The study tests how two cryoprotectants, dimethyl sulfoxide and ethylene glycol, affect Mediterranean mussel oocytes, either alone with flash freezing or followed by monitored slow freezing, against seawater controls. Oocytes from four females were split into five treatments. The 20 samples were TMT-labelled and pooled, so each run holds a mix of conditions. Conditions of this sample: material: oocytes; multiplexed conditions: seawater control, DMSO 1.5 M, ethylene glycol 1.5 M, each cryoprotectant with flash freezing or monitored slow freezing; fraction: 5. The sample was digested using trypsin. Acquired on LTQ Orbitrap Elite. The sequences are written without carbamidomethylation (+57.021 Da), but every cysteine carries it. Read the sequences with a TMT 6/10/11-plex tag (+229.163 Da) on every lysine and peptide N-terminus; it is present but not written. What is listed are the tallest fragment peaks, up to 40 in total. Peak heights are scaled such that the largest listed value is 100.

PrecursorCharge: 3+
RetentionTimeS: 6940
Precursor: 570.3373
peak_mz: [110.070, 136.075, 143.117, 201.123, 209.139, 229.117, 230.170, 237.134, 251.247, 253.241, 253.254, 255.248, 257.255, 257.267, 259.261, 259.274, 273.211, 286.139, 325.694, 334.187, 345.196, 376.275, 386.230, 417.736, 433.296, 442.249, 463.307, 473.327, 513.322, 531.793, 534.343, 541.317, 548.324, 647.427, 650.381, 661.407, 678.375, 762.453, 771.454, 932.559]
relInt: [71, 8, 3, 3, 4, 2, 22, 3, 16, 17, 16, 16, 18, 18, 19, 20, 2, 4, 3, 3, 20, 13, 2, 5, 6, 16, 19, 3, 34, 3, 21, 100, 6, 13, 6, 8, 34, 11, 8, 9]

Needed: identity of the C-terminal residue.
Lysine, K.

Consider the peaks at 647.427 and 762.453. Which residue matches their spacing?
gap=115.026; residue=aspartate (D); residue mass=115.027

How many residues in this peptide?
A total of 12 residues.

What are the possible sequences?
DPVHVGIDLASK 99%

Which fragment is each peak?
376.275 -> y1; 463.307 -> y2; 534.343 -> y3; 647.427 -> y4; 762.453 -> y5; 932.559 -> y7; 345.196 -> b1; 442.249 -> b2; 541.317 -> b3; 678.375 -> b4; 417.736 -> b6^2+; 531.793 -> b8^2+; 513.322 -> a3; 650.381 -> a4; 201.123 -> internal ID-CO; 209.139 -> internal VH-CO; 229.117 -> internal ID; 237.134 -> internal VH; 286.139 -> internal GID; 334.187 -> internal PVH; 110.070 -> imm. H; 230.170 -> intact tag

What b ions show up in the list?
b1, b2, b3, b4, b6 and b8.

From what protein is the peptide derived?
Epidermal growth factor receptor kinase substrate 8 (MGAL_10B049922, A0A8B6GM96), residues 344 to 355.

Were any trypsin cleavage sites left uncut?
No.